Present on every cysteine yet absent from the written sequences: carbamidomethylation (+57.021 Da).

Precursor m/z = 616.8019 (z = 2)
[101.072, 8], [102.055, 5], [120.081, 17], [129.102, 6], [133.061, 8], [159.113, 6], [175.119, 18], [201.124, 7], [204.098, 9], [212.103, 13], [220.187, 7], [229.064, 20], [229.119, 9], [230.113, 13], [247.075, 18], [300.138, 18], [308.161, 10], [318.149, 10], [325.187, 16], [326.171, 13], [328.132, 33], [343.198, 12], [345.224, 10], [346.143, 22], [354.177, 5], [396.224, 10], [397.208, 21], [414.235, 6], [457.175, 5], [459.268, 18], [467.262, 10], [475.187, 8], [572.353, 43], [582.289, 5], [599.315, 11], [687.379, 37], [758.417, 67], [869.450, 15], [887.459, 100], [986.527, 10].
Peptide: (+27.99)-MSVEADINGLR
Match confidence: 0.85
Runners-up: something unlisted 0.15
Chemical formula: C50H85N15O19S | Intensity explained: 67% | Backbone bonds with an ion: 8 of 10 | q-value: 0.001
Annotated peaks: 175.119: y1, 345.224: y3, 459.268: y4, 572.353: y5, 687.379: y6, 758.417: y7, 887.459: y8, 986.527: y9, 247.075: b2, 346.143: b3, 475.187: b4, 869.450: y8-H2O, 229.064: b2-H2O, 328.132: b3-H2O, 457.175: b4-H2O, 318.149: a3, 201.124: int. VE-CO, 229.119: int. VE, 102.055: E immonium

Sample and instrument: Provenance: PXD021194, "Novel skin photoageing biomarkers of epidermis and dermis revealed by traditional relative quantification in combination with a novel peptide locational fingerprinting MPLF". The sample was obtained from Homo sapiens. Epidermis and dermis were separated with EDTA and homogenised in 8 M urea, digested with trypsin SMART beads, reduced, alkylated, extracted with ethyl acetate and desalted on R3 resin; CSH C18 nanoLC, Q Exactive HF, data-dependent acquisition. Experimental condition: material: skin epidermis. The proteins were cleaved with trypsin. Peptide fragmentation: HCD.